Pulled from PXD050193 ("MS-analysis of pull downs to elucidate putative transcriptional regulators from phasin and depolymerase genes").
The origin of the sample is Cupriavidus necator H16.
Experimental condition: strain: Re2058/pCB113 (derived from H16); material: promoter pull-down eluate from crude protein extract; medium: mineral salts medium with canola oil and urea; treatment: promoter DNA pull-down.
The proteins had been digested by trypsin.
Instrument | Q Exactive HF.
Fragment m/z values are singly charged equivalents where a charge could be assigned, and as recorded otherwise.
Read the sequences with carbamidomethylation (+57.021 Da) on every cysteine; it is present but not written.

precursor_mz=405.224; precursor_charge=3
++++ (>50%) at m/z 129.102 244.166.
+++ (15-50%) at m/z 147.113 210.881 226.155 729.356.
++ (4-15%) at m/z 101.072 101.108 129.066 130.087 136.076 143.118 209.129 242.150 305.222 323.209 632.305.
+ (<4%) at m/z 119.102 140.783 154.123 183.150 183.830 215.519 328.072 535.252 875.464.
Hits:
  AGLPPKYQDPK - high
PTMs: none
Theoretical neutral mass: 1212.6503 Da
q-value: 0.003
Protein: H-NS histone family protein (PHG180, Q7WXF4)
Taxon: Cupriavidus necator
Peak annotations:
| m/z | ion |
|---|---|
| 147.113 | y1 |
| 244.166 | y2 |
| 875.464 | y7 |
| 129.066 | b2 |
| 242.150 | b3 |
| 129.102 | y1-H2O |
| 130.087 | y1-NH3 |
| 226.155 | y2-H2O |
| 632.305 | y5-H2O |
| 101.072 | a2 |
| 323.209 | internal-PPK |
| 535.252 | internal-KYQD |
| 729.356 | internal-PPKYQD |
| 101.108 | imm. K |
| 136.076 | imm. Y |